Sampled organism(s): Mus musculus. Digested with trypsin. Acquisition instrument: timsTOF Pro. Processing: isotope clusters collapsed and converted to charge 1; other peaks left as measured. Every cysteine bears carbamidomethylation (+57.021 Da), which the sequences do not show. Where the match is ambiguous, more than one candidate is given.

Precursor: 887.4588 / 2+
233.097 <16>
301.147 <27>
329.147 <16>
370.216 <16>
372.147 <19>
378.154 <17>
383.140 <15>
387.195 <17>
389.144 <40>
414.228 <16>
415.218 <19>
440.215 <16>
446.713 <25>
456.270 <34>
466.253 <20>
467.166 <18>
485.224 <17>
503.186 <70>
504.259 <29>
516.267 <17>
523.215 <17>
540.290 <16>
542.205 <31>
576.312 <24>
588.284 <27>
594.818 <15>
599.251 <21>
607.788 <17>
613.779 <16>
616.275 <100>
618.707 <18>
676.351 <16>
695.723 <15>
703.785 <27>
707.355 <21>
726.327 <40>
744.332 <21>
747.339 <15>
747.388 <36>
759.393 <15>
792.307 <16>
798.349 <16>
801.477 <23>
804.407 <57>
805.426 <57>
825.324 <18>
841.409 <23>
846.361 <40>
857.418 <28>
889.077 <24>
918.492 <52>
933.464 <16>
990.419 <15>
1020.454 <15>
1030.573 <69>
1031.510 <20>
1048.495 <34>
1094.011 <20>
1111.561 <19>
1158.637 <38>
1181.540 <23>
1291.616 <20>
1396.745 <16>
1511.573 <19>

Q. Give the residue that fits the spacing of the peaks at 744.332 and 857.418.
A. The match is leucine or isoleucine (L/I): gap 113.086, residue mass 113.084.

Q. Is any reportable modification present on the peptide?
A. None.

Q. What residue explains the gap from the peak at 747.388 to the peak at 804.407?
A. Here the gap is 57.019, a match for glycine (G) with its residue mass of 57.021.

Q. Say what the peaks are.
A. 233.10: a(2); 301.15: internal-GATA; 372.15: internal-EQN; 389.14: b(3); 415.22: internal-TAIE; 503.19: b(4); 504.26: y(4); 599.25: b(5)-NH3; 616.28: b(5); 676.35: y(6); 726.33: b(6)-H2O; 744.33: b(6); 747.39: y(7); 804.41: y(8); 857.42: b(7); 1030.57: y(10); 1158.64: y(11)

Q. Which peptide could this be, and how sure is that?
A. MEQNLQLLGATAIEDK, firm

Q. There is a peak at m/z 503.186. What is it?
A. m/z 503.186 is assigned as b(4), that is, the first 4 residues (MEQN), charge 1+.